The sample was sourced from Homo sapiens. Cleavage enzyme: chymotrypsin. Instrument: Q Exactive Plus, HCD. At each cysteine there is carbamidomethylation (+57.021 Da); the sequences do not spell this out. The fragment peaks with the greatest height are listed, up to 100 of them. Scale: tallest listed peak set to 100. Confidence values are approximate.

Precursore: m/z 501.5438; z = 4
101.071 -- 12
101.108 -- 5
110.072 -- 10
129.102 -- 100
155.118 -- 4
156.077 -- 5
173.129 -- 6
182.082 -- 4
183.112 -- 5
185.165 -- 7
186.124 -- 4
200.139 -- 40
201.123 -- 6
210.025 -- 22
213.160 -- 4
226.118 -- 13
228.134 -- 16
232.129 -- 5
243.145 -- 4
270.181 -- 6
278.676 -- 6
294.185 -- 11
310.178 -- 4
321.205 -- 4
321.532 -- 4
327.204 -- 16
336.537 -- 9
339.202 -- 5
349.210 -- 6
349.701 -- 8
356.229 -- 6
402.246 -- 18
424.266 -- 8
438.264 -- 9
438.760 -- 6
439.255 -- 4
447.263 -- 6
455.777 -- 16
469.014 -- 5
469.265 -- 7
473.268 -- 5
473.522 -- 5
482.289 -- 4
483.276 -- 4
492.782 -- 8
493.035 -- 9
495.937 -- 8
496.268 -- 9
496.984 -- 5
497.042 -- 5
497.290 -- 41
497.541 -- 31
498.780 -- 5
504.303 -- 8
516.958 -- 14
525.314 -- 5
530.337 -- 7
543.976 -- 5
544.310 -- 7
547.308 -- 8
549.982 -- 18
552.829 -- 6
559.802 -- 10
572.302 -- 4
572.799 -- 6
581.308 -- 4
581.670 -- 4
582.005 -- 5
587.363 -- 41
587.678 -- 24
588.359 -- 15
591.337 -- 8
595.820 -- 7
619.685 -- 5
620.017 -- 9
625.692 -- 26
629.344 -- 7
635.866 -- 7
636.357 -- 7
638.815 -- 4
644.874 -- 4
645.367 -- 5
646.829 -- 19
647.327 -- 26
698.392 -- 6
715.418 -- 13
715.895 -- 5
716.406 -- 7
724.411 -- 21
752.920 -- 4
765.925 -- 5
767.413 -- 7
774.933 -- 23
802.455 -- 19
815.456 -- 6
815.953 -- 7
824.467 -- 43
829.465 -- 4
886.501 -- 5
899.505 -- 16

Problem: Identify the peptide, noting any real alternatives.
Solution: KNIVTPRTPPPSQGKGRGL
Confidence in the match: 0.99

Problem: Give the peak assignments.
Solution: immonium Q 101.071 | a1 101.108 | VT-28 internal 173.129 | VT-18 internal 183.112 | IV-28 internal 185.165 | GK internal 186.124 | NI-28 internal 200.139 | VT internal 201.123 | IV internal 213.160 | b2-17 226.118 | NI internal 228.134 | b2 243.145 | b5(2+) 278.676 | y6(2+) 294.185 | b6(2+) 327.204 | b9(3+) 336.537 | b3-17 339.202 | y7-17(2+) 349.701 | b3 356.229 | y4 402.246 | b8-17(2+) 447.263 | b8(2+) 455.777 | y14(3+) 483.276 | parent-18(4+) 497.042 | parent-17(4+) 497.290 | parent-17(4+) M+1 497.541 | y10(2+) 498.780 | b9(2+) 504.303 | y15(3+) 516.958 | y5 530.337 | b10-17(2+) 544.310 | y11(2+) 547.308 | y16(3+) 549.982 | b10(2+) 552.829 | y6 587.363 | y17(3+) 587.678 | y18(3+) 625.692 | b12-18(2+) 635.866 | b12-17(2+) 636.357 | b12(2+) 644.874 | y7-17 698.392 | y7 715.418 | y14-17(2+) 715.895 | y14(2+) 724.411 | y15-18(2+) 765.925 | y15(2+) 774.933 | y8 802.455 | y16-18(2+) 815.456 | y16-17(2+) 815.953 | y16(2+) 824.467 | y9 899.505

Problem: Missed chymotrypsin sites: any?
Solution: Zero missed sites.

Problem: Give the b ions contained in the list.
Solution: b2, b3, b5, b6, b8, b9, b10 and b12.

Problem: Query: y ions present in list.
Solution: y4, y5, y6, y7, y8, y9, y10, y11, y14, y15, y16, y17 and y18.

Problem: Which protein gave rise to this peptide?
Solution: Myelin basic protein (MBP, P02686), residues 225 to 243.